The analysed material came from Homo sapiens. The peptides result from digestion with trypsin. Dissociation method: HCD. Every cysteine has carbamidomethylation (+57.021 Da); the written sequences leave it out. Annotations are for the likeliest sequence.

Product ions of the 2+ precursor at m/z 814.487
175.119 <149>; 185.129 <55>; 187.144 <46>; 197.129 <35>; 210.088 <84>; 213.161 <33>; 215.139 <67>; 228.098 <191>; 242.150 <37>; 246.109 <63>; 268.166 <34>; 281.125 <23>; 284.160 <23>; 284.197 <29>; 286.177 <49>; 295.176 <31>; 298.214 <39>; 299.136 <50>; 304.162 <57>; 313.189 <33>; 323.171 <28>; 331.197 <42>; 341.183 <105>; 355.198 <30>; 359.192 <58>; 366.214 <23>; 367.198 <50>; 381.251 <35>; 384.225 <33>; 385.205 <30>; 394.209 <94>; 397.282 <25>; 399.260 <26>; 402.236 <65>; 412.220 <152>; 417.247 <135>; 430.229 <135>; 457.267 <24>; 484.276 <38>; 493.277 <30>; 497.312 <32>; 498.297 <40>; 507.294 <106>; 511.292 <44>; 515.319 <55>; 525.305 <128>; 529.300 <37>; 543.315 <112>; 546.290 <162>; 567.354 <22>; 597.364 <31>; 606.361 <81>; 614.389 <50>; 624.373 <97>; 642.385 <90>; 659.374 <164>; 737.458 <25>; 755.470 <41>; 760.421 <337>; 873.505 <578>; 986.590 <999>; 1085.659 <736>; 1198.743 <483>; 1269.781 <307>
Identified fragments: 986.590 y8, 1085.659 y9, 873.505 y7, 1198.743 y10, 760.421 y6, 1269.781 y11, 228.098 b3-H2O, 659.374 y5, 546.290 y4, 412.220 b5-H2O, 175.119 y1, 417.247 y3, 430.229 b5, 525.305 b6-H2O, 543.315 b6, 341.183 b4-H2O, 624.373 b7-H2O, 642.385 b7, 215.139 int(TL), 402.236 a5, 246.109 b3, 359.192 b4, 304.162 y2, 515.319 a6, 185.129 int(LA), 614.389 a7, 286.177 int(TLA), 187.144 int(TL-CO), 331.197 a4, 755.470 b8, 298.214 int(LAL), 197.129 int(TL-H2O), 268.166 int(TLA-H2O), 213.161 int(LV), 284.197 int(ALV), 399.260 int(TLAL), 737.458 b8-H2O, 397.282 int(LALV), 457.267 int(ITLE)
Proposed peptide: GSTLALVIITLELER
Confidence: confident, 99%
Modified residues: none | Chemical formula: C73H130N18O23 | Matched intensity: 85% | Backbone bonds with an ion: 12 of 14 | Protein match: Cyclin-I2 (CCNI2, Q6ZMN8) | Residues the ladder does not order: G1-T3